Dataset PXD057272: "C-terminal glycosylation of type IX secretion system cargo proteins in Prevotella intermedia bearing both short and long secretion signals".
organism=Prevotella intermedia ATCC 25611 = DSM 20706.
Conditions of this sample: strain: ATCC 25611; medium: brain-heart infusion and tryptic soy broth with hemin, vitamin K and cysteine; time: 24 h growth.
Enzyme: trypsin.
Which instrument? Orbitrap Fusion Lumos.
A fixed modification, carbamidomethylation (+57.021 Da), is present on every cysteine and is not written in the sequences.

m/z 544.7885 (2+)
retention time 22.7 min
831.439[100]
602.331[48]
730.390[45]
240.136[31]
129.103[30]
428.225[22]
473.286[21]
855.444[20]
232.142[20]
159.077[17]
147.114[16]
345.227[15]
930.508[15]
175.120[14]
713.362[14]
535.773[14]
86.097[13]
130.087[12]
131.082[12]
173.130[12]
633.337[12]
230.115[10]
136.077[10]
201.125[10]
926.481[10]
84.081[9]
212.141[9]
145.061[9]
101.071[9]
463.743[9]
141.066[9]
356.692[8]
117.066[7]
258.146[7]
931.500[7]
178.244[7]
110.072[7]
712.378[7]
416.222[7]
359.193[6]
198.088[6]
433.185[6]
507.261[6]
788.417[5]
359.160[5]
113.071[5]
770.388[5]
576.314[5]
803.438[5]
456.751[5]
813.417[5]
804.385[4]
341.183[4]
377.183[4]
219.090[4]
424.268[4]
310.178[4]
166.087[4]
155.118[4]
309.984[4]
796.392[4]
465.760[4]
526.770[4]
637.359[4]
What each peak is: 175.12 -> y1, 232.14 -> y2, 345.23 -> y3, 473.29 -> y4, 602.33 -> y5, 730.39 -> y6, 831.44 -> y7, 416.22 -> y7(2+), 930.51 -> y8, 465.76 -> y8(2+), 159.08 -> b2, 258.15 -> b3, 359.19 -> b4, 712.38 -> y6-18, 713.36 -> y6-17, 356.69 -> y6-18(2+), 456.75 -> y8-18(2+), 141.07 -> b2-18, 240.14 -> b3-18, 341.18 -> b4-18, 131.08 -> a2, 173.13 -> int(TV-28), 201.13 -> int(TV), 230.12 -> int(TQ), 359.16 -> int(TQE), 86.10 -> L/I immonium, 101.07 -> Q immonium
Possible peptides:
* GTVTQEQLGR (99%)
Mods: none
Molecular formula: C44H77N15O17
Calculated mass: 1087.5622 Da
Precursor error: +0.2 ppm
Explained intensity: 61%
Bond coverage: 8 of 9
Protein: RagB/SusD family nutrient uptake outer membrane protein (CUB97_06185, A0A2M8M9H4)
Species: Prevotella intermedia
Observed mass: 1087.562 Da